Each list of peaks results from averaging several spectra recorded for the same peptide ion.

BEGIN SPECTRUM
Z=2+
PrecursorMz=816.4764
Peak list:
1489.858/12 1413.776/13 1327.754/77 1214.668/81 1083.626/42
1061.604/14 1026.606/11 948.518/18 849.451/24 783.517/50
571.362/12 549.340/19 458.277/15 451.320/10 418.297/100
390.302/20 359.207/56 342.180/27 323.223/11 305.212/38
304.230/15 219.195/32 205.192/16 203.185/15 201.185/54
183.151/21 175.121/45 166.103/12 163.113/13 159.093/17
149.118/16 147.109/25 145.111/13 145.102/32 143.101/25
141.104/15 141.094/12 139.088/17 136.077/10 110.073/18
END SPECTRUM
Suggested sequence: (+304.21)-IMGGADVILVPSR (99%)
Modified residues: an iTRAQ 8-plex tag on the N-terminus
Protein's organism: Escherichia coli
Residues the ladder does not order: G4-D6, P11-S12
Assigned peaks: 175.12 is y1 +R, 359.21 is y3 +PS, 458.28 is y4 +V, 571.36 is y5 +L, 783.52 is y7 +VI, 1026.61 is y10 +GAD, 1083.63 is y11 +G, 1214.67 is y12 +M, 418.30 is b1 +(+304.21)-I, 549.34 is b2 +M, 849.45 is b6, 948.52 is b7 +V, 1061.60 is b8 +I, 342.18 is y3-NH3, 390.30 is a1, 305.21 is cleaved tag

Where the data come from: Origin (species): Escherichia coli. Fragmentation type: HCD.